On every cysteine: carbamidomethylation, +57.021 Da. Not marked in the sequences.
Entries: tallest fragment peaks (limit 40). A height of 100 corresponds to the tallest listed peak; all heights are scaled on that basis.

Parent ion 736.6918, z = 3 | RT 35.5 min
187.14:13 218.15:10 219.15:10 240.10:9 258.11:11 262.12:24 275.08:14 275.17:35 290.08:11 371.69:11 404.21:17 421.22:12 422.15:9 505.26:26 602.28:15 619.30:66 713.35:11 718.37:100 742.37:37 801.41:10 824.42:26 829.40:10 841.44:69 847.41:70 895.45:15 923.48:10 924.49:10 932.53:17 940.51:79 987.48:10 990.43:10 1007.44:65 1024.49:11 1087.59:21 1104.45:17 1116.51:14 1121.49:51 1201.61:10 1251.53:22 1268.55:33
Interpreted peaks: 218.15 is y_2 +AK | 275.17 is y_3 +G | 404.21 is y_4 +E | 505.26 is y_5 +T | 619.30 is y_6 +N | 718.37 is y_7 +V | 847.41 is y_8 +E | 1007.44 is y_9 +C | 1121.49 is y_10 +N | 1268.55 is y_11 +F | 742.37 is b_6 | 371.69 is b_6++ | 841.44 is b_7 +V | 421.22 is b_7++ | 940.51 is b_8 +V | 602.28 is y_6-NH3 | 829.40 is y_8-H2O | 990.43 is y_9-NH3 | 1104.45 is y_10-NH3 | 1251.53 is y_11-NH3 | 824.42 is b_7-NH3 | 923.48 is b_8-NH3 | 240.10 is EQ-H2O internal | 258.11 is EQ internal | 262.12 is FN internal | 275.08 is NC internal | 290.08 is CE internal | 422.15 is FNC internal
Best hit: VKEQQEVVFNCEVNTEGAK 99%
Chemical formula: C93H150N26O34S; Calculated mass: 2207.0528 Da; Share of listed intensity explained: 85%; Bonds covered: 12 of 18; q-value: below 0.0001; Residues the ladder does not order: V1-E6, A18-K19

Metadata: The sample was prepared from Mus musculus. Protein digestion was performed with trypsin. Peptides were fragmented with HCD and the spectra were recorded on Q Exactive HF.